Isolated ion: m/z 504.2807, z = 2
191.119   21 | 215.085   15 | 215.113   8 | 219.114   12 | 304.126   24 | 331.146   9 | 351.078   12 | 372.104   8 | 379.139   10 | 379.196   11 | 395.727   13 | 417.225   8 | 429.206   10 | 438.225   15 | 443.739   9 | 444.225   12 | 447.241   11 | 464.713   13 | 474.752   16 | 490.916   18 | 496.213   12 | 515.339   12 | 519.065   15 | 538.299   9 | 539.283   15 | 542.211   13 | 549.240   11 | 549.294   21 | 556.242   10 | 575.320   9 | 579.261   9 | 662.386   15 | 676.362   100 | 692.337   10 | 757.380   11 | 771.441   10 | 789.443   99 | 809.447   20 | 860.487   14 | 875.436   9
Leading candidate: FAITNNLSK
Match confidence: high
Could also be: none
Modifications: none | Precursor error: +2.1 ppm | Protein: Glucan 1,3-beta-glucosidase (CHGG_05474, Q2H791) | Position in protein: 436-444 | Species: Chaetomium globosum | Order taken from the database: N5-K9
Annotated peaks:
a2: 191.119
b2: 219.114
y5: 575.320
y6: 676.362
b7-NH3: 757.380
y7-H2O: 771.441
y7: 789.443
y8: 860.487

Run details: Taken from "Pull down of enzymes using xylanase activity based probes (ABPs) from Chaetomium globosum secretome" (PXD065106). Source organism: Chaetomium globosum. Activity-based probe pull-down of xylanases from the secretome of Chaetomium globosum grown on arabinoxylan. Biotinylated probe 3-Bio was compared with a DMSO control to find arabinoxylan-specific xylanases by streptavidin enrichment and LC-MS/MS. Experimental condition: material: secretome; medium: Mandels medium with 10 g/L arabinoxylan; extract: streptavidin bead pull-down, tryptic digest. Proteolytic enzyme: trypsin. The mass spectrometer was timsTOF HT.